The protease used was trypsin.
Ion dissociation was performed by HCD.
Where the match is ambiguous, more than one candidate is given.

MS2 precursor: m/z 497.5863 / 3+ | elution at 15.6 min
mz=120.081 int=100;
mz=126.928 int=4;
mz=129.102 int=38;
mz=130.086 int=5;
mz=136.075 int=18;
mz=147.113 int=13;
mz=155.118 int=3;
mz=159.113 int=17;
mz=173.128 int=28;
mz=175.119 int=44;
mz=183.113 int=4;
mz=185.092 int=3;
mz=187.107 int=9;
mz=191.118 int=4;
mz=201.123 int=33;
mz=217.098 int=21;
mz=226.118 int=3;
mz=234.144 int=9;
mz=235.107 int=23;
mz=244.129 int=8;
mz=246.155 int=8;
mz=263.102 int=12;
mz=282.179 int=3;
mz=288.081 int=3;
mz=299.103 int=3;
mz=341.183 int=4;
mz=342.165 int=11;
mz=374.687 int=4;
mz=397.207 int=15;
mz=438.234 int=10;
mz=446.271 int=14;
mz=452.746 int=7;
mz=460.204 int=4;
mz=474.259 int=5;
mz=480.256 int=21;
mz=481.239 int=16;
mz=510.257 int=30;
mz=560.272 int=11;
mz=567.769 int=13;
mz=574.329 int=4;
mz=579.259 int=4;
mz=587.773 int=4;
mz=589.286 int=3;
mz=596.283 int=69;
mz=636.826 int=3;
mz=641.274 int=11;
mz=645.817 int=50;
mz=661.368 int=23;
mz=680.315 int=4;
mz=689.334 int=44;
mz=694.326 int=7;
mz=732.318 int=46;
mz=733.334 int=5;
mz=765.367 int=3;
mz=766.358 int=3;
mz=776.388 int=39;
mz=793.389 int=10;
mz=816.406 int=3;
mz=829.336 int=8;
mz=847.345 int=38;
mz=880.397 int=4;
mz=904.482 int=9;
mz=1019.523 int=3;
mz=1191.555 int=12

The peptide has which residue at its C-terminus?
The residue is arginine (R).

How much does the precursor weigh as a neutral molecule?
The expression (m/z − 1.00728) × 3 evaluates to 1489.737 Da.

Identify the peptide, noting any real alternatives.
LSVGDDKDSQSLAR (prob. 99%)

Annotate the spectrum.
  159.11 internal SV-CO
  173.13 a2
  175.12 y1
  183.11 b2-H2O
  187.11 internal SV
  201.12 b2
  244.13 internal DK
  246.16 y2
  282.18 b3-H2O
  288.08 internal GDD
  446.27 y4
  452.75 y8²⁺
  510.26 y9²⁺
  567.77 y10²⁺
  574.33 y5
  587.77 y11-NH3²⁺
  596.28 y11²⁺
  645.82 y12²⁺
  661.37 y6
  689.33 y13²⁺
  776.39 y7
  904.48 y8
  1191.56 y11

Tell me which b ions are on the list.
b2.

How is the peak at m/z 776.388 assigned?
The peak at m/z 776.388 belongs to y7, i.e. the last 7 residues (DSQSLAR), charge 1+.

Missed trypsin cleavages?
The count is 1, after K7.